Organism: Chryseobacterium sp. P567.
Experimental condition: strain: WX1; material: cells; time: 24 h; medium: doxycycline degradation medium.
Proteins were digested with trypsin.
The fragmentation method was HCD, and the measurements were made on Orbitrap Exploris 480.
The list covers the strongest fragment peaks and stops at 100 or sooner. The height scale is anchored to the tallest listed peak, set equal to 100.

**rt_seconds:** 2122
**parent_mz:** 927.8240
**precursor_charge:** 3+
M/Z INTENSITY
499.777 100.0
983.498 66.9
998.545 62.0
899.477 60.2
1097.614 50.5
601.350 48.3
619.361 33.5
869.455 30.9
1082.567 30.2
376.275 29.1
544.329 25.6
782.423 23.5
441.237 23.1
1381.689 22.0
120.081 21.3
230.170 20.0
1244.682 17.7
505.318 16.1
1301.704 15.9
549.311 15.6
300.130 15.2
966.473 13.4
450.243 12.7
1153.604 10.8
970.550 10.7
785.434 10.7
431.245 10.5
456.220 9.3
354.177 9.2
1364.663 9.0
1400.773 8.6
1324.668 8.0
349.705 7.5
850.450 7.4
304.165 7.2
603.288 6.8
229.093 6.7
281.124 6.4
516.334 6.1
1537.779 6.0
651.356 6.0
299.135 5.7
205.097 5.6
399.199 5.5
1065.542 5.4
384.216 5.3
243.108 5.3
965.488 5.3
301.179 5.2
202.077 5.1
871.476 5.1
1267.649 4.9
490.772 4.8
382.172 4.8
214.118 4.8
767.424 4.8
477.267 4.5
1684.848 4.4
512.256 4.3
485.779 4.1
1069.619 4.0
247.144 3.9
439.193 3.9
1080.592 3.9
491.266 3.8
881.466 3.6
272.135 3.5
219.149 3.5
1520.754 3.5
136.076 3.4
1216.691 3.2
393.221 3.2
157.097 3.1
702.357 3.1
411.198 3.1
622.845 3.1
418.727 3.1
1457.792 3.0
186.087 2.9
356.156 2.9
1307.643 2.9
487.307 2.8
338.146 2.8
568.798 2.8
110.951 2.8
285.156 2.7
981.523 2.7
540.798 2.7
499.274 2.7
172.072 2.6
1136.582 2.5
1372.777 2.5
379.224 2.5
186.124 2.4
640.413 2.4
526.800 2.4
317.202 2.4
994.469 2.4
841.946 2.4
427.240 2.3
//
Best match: (+229.16)-SNLGPSNVVFGVGGNAVNSYNEK(+229.16), probability 99%
Calculated mass: 2780.4499 Da
Mass error: +0.1 ppm
Share of listed intensity explained: 74%
Backbone bonds with an ion: 21 of 22
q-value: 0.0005
Precursor neutral mass: 2780.450 Da
Order not fixed by the main ion series: P5-S6
Fragment annotation:
120.08	imm(F)
136.08	imm(Y)
157.10	internal GV
172.07	internal GN
186.09	internal NA
186.12	internal NV-CO
205.10	internal FG
214.12	internal NV
219.15	internal VF-CO
229.09	internal GGN
230.17	tag ion
243.11	internal GNA
247.14	internal VF
281.12	internal PSN-H2O
285.16	internal NLG
299.14	internal PSN
300.13	internal GGNA
301.18	y3-H2O^2+
304.17	internal VFG
317.20	b1
356.16	internal GPSN
376.28	y1
399.20	internal NAVN
431.25	b2
487.31	y2-H2O
505.32	y2
516.33	a3
544.33	b3
568.80	y8-NH3^2+
601.35	b4
619.36	y3
767.42	b6-H2O
782.42	y4
785.43	b6
869.46	y5
881.47	b7-H2O
899.48	b7
965.49	y6-H2O
966.47	y6-NH3
970.55	a8
981.52	b8-NH3
983.50	y6
998.55	b8
1065.54	y7-NH3
1069.62	a9
1080.59	b9-NH3
1082.57	y7
1097.61	b9
1136.58	y8-NH3
1153.60	y8
1216.69	a10
1244.68	b10
1267.65	y9
1301.70	b11
1307.64	y10-NH3
1324.67	y10
1364.66	y11-NH3
1372.78	a12
1381.69	y11
1400.77	b12
1457.79	b13
1520.75	y13-NH3
1537.78	y13
1684.85	y14